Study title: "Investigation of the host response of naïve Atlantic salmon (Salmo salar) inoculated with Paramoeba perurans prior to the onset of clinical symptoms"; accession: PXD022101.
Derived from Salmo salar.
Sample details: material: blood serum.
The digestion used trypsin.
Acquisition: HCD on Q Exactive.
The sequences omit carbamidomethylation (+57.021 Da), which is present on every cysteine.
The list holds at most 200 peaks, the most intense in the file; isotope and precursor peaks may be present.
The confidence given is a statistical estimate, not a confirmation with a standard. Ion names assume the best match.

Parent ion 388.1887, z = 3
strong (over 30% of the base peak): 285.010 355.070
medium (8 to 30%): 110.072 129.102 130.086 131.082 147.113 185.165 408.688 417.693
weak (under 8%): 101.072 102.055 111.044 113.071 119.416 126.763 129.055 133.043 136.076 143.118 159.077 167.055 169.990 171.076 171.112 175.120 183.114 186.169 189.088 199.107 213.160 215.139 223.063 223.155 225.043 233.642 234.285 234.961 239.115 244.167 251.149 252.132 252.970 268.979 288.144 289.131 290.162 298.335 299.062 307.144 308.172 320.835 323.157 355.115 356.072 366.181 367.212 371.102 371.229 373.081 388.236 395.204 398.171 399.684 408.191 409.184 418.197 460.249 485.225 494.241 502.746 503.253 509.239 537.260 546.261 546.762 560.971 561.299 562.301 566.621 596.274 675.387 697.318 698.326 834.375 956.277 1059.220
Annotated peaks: 110.072 = imm H | 129.102 = y1-H2O | 147.113 = y1 | 408.688 = y7-H2O++ | 131.082 = a2 | 417.693 = y7++ | 130.086 = y1-NH3 | 307.144 = y2 | 697.318 = y6 | 596.274 = y5 | 133.043 = imm C(cam) | 546.261 = y10++ | 502.746 = y9++ | 159.077 = b2 | 537.260 = y10-H2O++ | 546.762 = y10++ 13C | 509.239 = y4 | 834.375 = y7 | 408.191 = y3 | 289.131 = y2-H2O | 308.172 = int. GLH | 418.197 = y7++ 13C | 698.326 = y6 13C | 395.204 = int. SGLH
Top hit: ASGLHTSTTCK
Reliability: confident, 99%
Modified residues: only the fixed ones
Monoisotopic mass: 1161.5448 Da
Protein match: C3/C5 convertase (LOC106569366, A0ABM3CUK0)
Residues: 594-604
Order not fixed by the main ion series: G3-L4